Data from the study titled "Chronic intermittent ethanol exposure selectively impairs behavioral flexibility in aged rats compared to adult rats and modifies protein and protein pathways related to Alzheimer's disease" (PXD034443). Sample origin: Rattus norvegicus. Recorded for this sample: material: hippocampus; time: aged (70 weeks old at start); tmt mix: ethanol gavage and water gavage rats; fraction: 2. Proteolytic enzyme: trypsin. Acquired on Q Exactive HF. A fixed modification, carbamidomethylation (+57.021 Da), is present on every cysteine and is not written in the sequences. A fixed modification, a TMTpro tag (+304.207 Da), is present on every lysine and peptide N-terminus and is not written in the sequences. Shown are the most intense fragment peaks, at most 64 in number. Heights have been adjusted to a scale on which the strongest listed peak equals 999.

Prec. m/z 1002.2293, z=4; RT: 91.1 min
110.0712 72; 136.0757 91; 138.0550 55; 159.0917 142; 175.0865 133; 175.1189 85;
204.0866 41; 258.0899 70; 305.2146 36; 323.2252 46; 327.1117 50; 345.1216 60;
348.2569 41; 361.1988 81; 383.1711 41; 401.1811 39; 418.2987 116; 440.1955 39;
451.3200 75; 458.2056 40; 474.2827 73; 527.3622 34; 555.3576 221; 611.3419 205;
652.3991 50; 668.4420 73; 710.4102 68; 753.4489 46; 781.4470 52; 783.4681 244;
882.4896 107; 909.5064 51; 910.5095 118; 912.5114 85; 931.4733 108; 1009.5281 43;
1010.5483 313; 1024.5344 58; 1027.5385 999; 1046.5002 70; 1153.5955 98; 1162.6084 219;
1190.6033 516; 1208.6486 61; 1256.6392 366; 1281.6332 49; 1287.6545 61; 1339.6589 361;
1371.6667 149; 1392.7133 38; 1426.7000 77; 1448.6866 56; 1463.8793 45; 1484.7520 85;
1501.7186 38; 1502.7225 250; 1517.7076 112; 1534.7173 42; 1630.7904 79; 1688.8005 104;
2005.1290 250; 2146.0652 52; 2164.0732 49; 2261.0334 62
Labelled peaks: 175.1189 y(1), 361.1988 y(2), 474.2827 y(3), 611.3419 y(4), 710.4102 y(5), 781.4470 y(6), 909.5064 y(7), 1024.5344 y(8), 1281.6332 y(10), 1501.7186 y(12), 418.2987 b(1), 555.3576 b(2), 668.4420 b(3), 783.4681 b(4), 912.5114 b(5), 1027.5385 b(6), 1190.6033 b(7), 1287.6545 b(8), 1534.7173 b(10), 1009.5281 b(6)-H2O, 527.3622 a(2), 1162.6084 a(7), 258.0899 int(PC), 327.1117 int(PCS-H2O), 345.1216 int(PCS), 458.2056 int(PCSL), 110.0712 imm. H, 136.0757 imm. Y, 159.0917 imm. W, 305.2146 intact tag
Sequences that fit:
1. LHLDEDYPCSLVGNWNTWYGEQDQAVHLWR [0.99]
Precursor error: +0.4 ppm
Cleavages seen: 19 of 29
Source protein: Nipsnap homolog 1 (Nipsnap1, A0A8I6ALY8)
Organism: Rattus norvegicus
Residues the ladder does not order: C9-S10, L11-W18, Y19-G20, E21-Q22